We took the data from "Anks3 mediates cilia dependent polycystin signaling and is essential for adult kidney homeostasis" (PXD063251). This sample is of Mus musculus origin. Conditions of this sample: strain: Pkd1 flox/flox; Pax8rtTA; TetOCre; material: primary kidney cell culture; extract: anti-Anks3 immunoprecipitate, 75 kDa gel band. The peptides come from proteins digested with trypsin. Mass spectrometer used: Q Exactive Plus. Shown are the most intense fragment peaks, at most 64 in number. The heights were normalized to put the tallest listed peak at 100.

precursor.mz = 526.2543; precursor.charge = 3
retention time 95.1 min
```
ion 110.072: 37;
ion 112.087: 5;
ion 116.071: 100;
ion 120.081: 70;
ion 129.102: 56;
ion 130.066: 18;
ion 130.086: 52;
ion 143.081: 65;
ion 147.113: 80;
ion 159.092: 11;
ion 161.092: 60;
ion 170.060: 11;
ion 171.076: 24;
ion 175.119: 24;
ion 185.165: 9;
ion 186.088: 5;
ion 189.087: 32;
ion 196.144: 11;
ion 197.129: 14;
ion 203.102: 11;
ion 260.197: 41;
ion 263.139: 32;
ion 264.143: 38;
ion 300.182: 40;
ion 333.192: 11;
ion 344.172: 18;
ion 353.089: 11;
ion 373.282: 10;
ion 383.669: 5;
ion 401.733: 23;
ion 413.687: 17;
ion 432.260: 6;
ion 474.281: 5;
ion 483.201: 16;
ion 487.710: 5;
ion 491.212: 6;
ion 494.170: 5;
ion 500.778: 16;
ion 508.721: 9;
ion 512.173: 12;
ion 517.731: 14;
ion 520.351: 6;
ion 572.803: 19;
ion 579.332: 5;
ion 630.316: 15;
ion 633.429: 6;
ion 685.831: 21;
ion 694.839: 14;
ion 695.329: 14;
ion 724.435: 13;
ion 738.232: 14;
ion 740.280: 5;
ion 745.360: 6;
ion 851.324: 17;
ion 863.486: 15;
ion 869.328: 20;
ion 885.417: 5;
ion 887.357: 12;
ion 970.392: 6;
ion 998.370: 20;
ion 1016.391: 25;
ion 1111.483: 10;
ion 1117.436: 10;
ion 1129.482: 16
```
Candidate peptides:
1. STEDGSHDDLFLIK: high, 99%
Mods: none | Formula: C68H105N17O26 | Monoisotopic mass: 1575.7417 Da | Share of listed intensity explained: 44% | Backbone bonds with an ion: 11 of 13 | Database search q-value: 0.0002 | Species: Mus musculus | Measured neutral mass: 1575.741 Da
Peaks accounted for:
| m/z | ion |
|---|---|
| 147.11 | y1 |
| 260.20 | y2 |
| 373.28 | y3 |
| 520.35 | y4 |
| 633.43 | y5 |
| 863.49 | y7 |
| 500.78 | y8++ |
| 572.80 | y10++ |
| 630.32 | y11++ |
| 694.84 | y12++ |
| 745.36 | y13++ |
| 189.09 | b2 |
| 129.10 | y1-H2O |
| 130.09 | y1-NH3 |
| 685.83 | y12-H2O++ |
| 171.08 | b2-H2O |
| 161.09 | a2 |
| 491.21 | int(DDLF) |
| 110.07 | imm(H) |
| 120.08 | imm(F) |